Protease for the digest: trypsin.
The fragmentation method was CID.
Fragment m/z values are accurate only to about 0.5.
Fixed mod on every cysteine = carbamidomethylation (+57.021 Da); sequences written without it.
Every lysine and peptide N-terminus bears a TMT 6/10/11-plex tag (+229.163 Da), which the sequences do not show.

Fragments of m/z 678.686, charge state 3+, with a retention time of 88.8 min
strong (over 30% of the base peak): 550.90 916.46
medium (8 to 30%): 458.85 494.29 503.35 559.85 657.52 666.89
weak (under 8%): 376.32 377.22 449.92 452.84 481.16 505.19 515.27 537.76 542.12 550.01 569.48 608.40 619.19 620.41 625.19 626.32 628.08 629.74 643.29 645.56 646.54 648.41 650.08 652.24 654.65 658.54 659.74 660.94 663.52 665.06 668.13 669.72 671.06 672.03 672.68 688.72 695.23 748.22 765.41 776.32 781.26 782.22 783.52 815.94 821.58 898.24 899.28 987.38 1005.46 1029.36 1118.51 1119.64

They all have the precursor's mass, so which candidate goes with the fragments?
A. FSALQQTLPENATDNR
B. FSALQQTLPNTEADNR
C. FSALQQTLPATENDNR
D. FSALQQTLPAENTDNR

FSALQQTLPAENTDNR (D).

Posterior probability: 99%
Labelled peaks: y8 (916.46) | y8++ (458.85) | y9++ (515.27) | b4 (648.41) | b7 (1005.46) | b7++ (503.35) | b8 (1118.51) | b8++ (559.85) | b8-H2O++ (550.90) | b8 isotope (1119.64)